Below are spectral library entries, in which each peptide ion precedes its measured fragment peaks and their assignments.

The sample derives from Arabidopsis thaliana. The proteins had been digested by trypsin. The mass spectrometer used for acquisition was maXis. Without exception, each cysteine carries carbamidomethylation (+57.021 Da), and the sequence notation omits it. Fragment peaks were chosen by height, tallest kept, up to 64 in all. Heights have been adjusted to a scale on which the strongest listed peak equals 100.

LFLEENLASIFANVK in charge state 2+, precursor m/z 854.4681
1) 225.198(15)
2) 228.167(12)
3) 229.120(13)
4) 233.165(52) a2
5) 261.159(51) b2
6) 316.151(16)
7) 326.168(19)
8) 327.202(18)
9) 341.216(14)
10) 345.108(12)
11) 360.226(12) y3
12) 368.192(12)
13) 372.175(22) int. LEE
14) 374.240(14) b3
15) 390.199(30)
16) 401.094(12)
17) 412.244(15)
18) 412.291(15)
19) 431.260(27) y4
20) 440.286(32)
21) 450.250(20)
22) 486.227(17)
23) 503.284(12) b4
24) 536.343(13)
25) 539.283(14)
26) 549.310(14)
27) 553.369(14)
28) 560.296(12)
29) 578.329(16) y5
30) 581.284(21)
31) 592.283(17)
32) 628.333(12)
33) 634.342(14)
34) 659.339(18) y12-17^2
35) 673.370(13)
36) 691.411(28) y6
37) 729.334(15) b6-17
38) 748.422(21)
39) 750.452(18)
40) 760.414(30)
41) 778.455(20) y7
42) 779.371(19)
43) 791.359(13)
44) 817.401(19)
45) 831.469(14) y8-18
46) 834.385(14)
47) 842.429(13) b7-17
48) 849.485(100) y8
49) 852.449(32)
50) 859.464(17) b7
51) 878.445(29)
52) 911.482(16)
53) 913.473(15) b8-17
54) 962.517(16)
55) 1027.517(13)
56) 1039.550(36)
57) 1076.607(22) y10
58) 1152.633(23)
59) 1205.660(27) y11
60) 1206.643(16)
61) 1316.685(13) y12-18
62) 1334.702(15) y12
63) 1335.688(13)
64) 1447.789(13) y13
Match probability: 99%

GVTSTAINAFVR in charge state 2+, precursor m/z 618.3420
1) 226.154(15)
2) 230.109(18)
3) 231.095(23)
4) 233.163(46)
5) 234.145(18)
6) 235.113(11)
7) 237.126(27)
8) 244.163(21)
9) 246.105(17)
10) 258.144(12) b3
11) 260.198(11)
12) 261.160(25)
13) 265.119(12)
14) 274.185(13) y2
15) 285.142(13)
16) 304.156(16)
17) 326.174(11)
18) 327.170(18) b4-18
19) 329.158(13)
20) 341.181(12)
21) 348.161(11)
22) 358.208(20)
23) 364.167(11)
24) 374.194(18)
25) 376.146(26)
26) 387.270(29)
27) 394.173(12)
28) 395.192(12)
29) 417.220(11)
30) 426.220(15)
31) 441.154(19)
32) 443.230(15)
33) 471.256(16)
34) 481.242(13)
35) 490.241(61)
36) 492.290(17) y4
37) 502.220(20)
38) 502.304(31)
39) 589.307(15) y5-17
40) 598.313(16)
41) 600.294(12)
42) 605.270(17)
43) 606.333(48) y5
44) 616.288(18)
45) 616.337(17)
46) 621.332(14)
47) 662.292(14)
48) 702.338(11)
49) 716.394(79)
50) 719.310(55)
51) 719.420(83) y6
52) 790.457(73) y7
53) 830.343(24)
54) 847.435(96)
55) 848.353(42)
56) 869.455(12)
57) 891.506(50) y8
58) 958.472(13)
59) 959.377(15)
60) 976.478(84)
61) 977.395(100)
62) 978.532(46) y9
63) 1077.521(34)
64) 1079.584(28) y10
Match probability: 99%

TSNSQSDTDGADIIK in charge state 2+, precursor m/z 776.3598
1) 216.097(8)
2) 226.152(8)
3) 260.195(7) y2
4) 330.139(12) int. NSQ
5) 338.140(8)
6) 339.124(8)
7) 345.142(13) int. TDGA
8) 372.153(16) b4-18
9) 381.204(10)
10) 390.166(16) b4
11) 395.163(9)
12) 398.201(8)
13) 438.156(9)
14) 455.127(7)
15) 457.266(12)
16) 472.216(8)
17) 488.305(15) y4
18) 500.208(11) b5-18
19) 506.293(17)
20) 516.282(8)
21) 518.219(13) b5
22) 521.276(15)
23) 534.289(16)
24) 571.202(8)
25) 588.228(10) b6-17
26) 616.286(11) y12-18^2
27) 616.365(42) y6
28) 631.282(11)
29) 665.296(9)
30) 672.800(9)
31) 693.325(26)
32) 699.063(24)
33) 708.335(8)
34) 709.848(10)
35) 713.383(16) y7-18
36) 720.734(35)
37) 727.069(9)
38) 727.864(11)
39) 731.392(18) y7
40) 741.715(8)
41) 742.331(8)
42) 743.389(10)
43) 744.394(20)
44) 756.410(17)
45) 758.370(7)
46) 761.425(13)
47) 766.848(13)
48) 767.358(23) p-18^2
49) 770.891(16)
50) 772.465(10)
51) 773.415(34)
52) 779.385(20)
53) 779.425(13)
54) 832.440(17) y8
55) 893.470(7)
56) 917.374(11)
57) 936.354(8) b9
58) 947.479(15) y9
59) 991.370(7)
60) 1034.495(100) y10
61) 1144.533(14) y11-18
62) 1162.560(13) y11
63) 1163.569(19)
64) 1249.582(10) y12
Match probability: 99%